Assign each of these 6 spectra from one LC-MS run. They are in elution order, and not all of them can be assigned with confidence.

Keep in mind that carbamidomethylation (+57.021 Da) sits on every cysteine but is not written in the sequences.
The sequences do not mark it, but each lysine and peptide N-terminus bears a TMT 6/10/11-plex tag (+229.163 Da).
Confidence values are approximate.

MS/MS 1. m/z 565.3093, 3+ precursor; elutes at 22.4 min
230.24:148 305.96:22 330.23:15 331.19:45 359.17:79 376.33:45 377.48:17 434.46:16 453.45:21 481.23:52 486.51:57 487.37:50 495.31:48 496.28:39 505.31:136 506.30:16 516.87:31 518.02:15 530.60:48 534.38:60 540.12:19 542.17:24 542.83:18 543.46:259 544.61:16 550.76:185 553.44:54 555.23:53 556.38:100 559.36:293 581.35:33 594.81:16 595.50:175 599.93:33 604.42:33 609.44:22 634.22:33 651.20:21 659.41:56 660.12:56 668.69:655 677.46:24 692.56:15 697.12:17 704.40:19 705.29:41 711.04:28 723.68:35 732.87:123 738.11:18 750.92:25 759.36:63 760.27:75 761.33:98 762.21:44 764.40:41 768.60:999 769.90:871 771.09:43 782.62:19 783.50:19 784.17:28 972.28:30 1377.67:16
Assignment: not identified

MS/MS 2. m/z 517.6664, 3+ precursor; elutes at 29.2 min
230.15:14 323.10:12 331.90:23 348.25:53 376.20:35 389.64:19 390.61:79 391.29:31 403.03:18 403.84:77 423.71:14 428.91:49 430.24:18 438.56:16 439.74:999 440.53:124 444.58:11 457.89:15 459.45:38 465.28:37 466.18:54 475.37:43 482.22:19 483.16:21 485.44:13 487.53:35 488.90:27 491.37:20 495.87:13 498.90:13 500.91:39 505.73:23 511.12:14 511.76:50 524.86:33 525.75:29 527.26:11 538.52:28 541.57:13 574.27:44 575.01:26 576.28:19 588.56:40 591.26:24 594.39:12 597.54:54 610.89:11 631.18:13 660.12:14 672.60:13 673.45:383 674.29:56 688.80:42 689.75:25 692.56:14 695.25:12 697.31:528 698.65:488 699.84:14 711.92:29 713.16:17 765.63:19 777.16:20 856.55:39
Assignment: not identified

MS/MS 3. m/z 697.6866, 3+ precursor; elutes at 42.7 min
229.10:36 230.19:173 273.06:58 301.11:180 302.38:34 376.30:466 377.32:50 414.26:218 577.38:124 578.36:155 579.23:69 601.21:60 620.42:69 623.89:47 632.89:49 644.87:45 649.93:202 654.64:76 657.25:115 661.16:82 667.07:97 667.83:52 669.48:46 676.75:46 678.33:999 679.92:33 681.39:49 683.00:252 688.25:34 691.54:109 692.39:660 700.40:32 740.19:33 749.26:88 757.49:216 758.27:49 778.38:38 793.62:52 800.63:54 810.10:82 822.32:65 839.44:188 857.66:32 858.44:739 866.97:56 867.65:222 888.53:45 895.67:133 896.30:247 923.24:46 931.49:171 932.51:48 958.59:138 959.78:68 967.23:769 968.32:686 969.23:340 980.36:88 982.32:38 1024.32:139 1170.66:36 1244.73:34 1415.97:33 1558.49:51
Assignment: AIYDTPCIQAESDK, carrying a sodium ion in place of a proton (+21.982 Da) at an undetermined site
Confidence: 0.90
Labelled peaks: 858.44 (b13++), 692.39 (b4), 376.30 (y1), 896.30 (y13++), 414.26 (b2), 757.49 (b11++), 649.93 (y9++), 839.44 (y12++), 301.11 (b1), 578.36 (y3), 577.38 (b3), 691.54 (y10-H2O++), 579.23 (y3 isotope), 601.21 (y8++), 377.32 (y1 isotope), 700.40 (y10++)

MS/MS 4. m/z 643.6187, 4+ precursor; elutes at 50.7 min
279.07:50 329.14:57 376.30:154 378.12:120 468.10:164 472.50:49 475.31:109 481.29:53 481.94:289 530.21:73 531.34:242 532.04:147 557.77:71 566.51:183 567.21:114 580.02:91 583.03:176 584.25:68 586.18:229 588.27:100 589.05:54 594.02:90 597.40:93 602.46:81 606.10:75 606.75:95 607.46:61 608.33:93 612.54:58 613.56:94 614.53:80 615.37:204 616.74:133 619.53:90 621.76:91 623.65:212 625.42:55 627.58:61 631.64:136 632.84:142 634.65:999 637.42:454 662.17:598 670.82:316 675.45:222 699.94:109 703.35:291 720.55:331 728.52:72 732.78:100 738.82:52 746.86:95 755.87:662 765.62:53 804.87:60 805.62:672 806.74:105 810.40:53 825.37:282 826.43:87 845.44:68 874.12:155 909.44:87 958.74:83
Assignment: no peptide assigned

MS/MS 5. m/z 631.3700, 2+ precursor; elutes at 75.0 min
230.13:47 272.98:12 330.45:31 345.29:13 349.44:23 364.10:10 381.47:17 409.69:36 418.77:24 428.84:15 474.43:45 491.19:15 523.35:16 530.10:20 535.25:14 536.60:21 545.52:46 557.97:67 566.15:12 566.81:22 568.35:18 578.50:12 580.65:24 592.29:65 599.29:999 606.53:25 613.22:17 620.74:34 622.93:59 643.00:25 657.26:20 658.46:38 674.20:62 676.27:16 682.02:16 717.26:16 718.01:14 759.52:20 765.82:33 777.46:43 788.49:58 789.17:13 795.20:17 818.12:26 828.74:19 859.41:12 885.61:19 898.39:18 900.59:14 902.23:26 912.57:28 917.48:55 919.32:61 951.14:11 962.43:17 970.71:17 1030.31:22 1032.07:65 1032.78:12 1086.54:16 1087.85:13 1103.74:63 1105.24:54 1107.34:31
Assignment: LMAICVLGR
Confidence: 0.90
Mods: only the fixed ones; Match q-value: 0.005; Specificity: one end was not made by the enzyme
Labelled peaks: 788.49 (y7), 917.48 (b6), 545.52 (b3), 474.43 (b2), 658.46 (b4)

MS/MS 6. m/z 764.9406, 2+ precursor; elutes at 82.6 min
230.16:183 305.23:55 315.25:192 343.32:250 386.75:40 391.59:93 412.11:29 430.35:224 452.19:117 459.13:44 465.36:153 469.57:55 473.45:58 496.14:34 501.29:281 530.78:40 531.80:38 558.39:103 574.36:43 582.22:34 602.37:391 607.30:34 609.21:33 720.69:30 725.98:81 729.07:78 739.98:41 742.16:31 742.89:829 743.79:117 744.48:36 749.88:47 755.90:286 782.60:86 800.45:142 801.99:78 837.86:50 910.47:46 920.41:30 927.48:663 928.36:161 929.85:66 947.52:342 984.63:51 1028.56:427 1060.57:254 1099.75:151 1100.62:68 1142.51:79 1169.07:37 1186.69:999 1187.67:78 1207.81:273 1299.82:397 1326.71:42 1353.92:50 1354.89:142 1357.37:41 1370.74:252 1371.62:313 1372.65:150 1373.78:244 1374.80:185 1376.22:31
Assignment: ISATPTFLFFR
Confidence: 0.99
Mods: only the fixed ones; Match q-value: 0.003; Specificity: one end was not made by the enzyme
Labelled peaks: 1186.69 (y10), 927.48 (y7), 1028.56 (y8), 602.37 (b4), 947.52 (b7), 755.90 (p-H2O++), 501.29 (b3), 1207.81 (b9), 1060.57 (b8), 343.32 (b1), 430.35 (b2), 315.25 (a1), 928.36 (y7 isotope), 1099.75 (y9), 1354.89 (b10), 800.45 (b6), 452.19 (y3-NH3), 782.60 (b6-H2O), 1187.67 (y10 isotope), 1100.62 (y9 isotope), 473.45 (a3), 305.23 (y2-NH3), 910.47 (y7-NH3), 574.36 (a4), 1326.71 (a10), 582.22 (y4), 412.11 (b2-H2O)

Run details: Organisms in this study: Homo sapiens and Mus musculus. Recorded for this sample: material: sorted blood reticulocytes; method: TMT multiplexed, SPS-MS3 with FAIMS; fraction: BPRP fraction 12. Digested with trypsin. Ions fragmented via CID. Fragments were measured at unit resolution, so match them within 0.5 m/z.